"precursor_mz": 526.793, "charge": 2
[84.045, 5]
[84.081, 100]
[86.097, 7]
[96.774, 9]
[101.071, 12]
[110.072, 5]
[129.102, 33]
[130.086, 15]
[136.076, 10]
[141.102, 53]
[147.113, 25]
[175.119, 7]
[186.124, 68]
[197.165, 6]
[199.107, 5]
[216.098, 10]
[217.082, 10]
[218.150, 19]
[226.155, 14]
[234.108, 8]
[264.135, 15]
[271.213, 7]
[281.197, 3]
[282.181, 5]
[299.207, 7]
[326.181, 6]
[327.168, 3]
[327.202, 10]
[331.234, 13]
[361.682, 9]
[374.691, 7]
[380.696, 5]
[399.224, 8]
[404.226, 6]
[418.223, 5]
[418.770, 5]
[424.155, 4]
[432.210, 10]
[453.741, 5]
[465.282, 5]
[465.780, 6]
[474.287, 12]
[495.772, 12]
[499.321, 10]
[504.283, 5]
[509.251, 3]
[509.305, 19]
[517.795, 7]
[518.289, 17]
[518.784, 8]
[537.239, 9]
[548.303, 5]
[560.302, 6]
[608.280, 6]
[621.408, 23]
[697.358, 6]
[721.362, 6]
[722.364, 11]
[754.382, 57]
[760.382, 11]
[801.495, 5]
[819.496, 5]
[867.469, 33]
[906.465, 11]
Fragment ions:
147.113	y1
218.150	y2
331.234	y3
560.302	y5
697.358	y6
754.382	y7
867.469	y8
186.124	b1
299.207	b2
722.364	b6
361.682	b6^2
418.223	b7^2
906.465	b8
453.741	b8^2
129.102	y1-18
130.086	y1-17
281.197	b2-18
282.181	b2-17
271.213	a2
517.795	parent-18^2
518.289	parent-17^2
424.155	GHND internal
84.081	K-17 immonium
86.097	L/I immonium
110.072	H immonium
Candidate sequences:
1. [Carbamidomethyl]-KLGHNDLAK [0.65]
2. K[Carbamidomethyl]LGHNDLAK [0.20]
The site of the modification is ambiguous.

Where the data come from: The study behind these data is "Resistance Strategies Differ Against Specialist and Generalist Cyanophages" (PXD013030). The study examines how naturally resistant marine Synechococcus cyanobacteria resist infection by specialist and generalist cyanophages, and whether resistance acts outside the cell (blocking entry) or inside it (arrest during infection). Proteomics was run on cyanobacterial cultures infected with cyanophages, plus an uninfected culture. Conditions of this sample: organism: Synechococcus; treatment: cyanophage infection. The protease used was trypsin. The peptide ions were fragmented by HCD; the mass spectrometer was Q Exactive.